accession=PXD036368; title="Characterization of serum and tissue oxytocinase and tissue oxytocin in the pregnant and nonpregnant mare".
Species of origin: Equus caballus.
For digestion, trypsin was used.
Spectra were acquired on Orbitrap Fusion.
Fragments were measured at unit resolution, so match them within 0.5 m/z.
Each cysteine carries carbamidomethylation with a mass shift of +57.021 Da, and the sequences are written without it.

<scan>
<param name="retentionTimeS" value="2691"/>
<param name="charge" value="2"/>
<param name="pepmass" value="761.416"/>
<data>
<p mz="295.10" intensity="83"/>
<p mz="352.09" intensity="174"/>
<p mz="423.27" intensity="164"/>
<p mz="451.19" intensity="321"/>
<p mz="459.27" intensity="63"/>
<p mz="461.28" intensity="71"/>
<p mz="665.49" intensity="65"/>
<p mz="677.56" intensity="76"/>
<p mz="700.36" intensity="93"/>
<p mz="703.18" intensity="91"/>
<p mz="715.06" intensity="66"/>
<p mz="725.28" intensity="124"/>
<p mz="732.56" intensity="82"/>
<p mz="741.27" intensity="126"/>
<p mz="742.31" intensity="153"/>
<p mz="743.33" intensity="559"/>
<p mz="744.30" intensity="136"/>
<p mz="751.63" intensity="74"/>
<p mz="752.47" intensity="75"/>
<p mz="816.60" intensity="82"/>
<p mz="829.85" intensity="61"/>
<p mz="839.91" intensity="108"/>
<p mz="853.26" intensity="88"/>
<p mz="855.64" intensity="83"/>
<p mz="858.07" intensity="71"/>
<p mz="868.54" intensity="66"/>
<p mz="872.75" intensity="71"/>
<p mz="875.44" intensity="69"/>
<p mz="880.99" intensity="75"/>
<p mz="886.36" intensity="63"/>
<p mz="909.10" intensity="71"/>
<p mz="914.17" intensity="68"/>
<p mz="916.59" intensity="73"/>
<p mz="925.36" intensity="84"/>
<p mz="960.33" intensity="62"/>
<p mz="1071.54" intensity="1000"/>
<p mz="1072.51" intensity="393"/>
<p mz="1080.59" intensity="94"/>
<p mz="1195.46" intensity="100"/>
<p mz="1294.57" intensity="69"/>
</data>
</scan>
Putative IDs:
- M[Oxidation]FGVPVVVAVNAFR | 90%
Mods: oxidation on M1 | Matched intensity: 45% | Bond coverage: 6 of 13 | Precursor neutral mass: 1520.817 Da | Stretches of unproven order: M1-F2, P5-V6, V10-R14
Identified fragments:
677.56: y6+
875.44: y8+
1071.54: y10+
295.10: b2+
352.09: b3+
451.19: b4+
916.59: b9+
423.27: a4+
752.47: parent-H2O++
1072.51: y10+ isotope